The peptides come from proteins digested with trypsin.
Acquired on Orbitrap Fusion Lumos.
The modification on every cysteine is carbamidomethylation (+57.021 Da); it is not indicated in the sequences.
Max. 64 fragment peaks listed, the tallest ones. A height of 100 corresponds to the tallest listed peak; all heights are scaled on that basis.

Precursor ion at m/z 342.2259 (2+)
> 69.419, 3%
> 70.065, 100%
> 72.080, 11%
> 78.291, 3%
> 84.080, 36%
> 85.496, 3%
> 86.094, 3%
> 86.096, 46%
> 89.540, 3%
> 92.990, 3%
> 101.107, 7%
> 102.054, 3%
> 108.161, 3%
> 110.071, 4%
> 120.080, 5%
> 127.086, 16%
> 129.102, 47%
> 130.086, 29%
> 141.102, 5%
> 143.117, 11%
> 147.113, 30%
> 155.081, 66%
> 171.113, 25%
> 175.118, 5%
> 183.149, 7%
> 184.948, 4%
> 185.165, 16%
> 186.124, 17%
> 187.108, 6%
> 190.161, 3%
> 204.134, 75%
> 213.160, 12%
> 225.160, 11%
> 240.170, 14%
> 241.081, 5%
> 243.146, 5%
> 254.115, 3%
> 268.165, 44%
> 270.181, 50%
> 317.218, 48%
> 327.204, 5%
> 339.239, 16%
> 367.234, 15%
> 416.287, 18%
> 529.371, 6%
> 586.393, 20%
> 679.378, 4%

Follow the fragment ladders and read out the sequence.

Precursor at m/z 342.2259 and 2+, hence neutral mass 682.437 Da.

Reading the y ions from the C-terminus, with water plus a proton (19.018) as the start:
y1 147.113: +128.095 = K
y2 204.134: +57.021 = G
y3 317.218: +113.084 = L/I
y4 416.287: +99.069 = V
y5 529.371: +113.084 = L/I
y6 586.393: +57.022 = G
Delta (MH+ - last y): 97.05 = P

b ions, from the N-terminus, starting at a proton (1.007):
b2 155.081: +154.074 = possibly G + P (order not shown)
b3 268.165: +113.084 = L/I
b4 367.234: +99.069 = V
The last b ion falls 298.20 short of MH+ minus water, which corresponds to residues left unassigned

The matched peptide reads PGIVIGK and has a calculated mass of 682.438 Da. These steps cannot tell L from I.

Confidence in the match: confident, 99%
Ions assigned: 147.11 -> y_1; 204.13 -> y_2; 317.22 -> y_3; 416.29 -> y_4; 529.37 -> y_5; 586.39 -> y_6; 155.08 -> b_2; 268.17 -> b_3; 367.23 -> b_4; 129.10 -> y_1-H2O; 130.09 -> y_1-NH3; 186.12 -> y_2-H2O; 187.11 -> y_2-NH3; 127.09 -> a_2; 240.17 -> a_3; 339.24 -> a_4; 143.12 -> int(GI-CO); 171.11 -> int(GI); 185.17 -> int(IV-CO); 213.16 -> int(IV); 270.18 -> int(GIV); 70.07 -> immonium P; 72.08 -> immonium V; 84.08 -> immonium K-NH3; 86.10 -> immonium L/I; 101.11 -> immonium K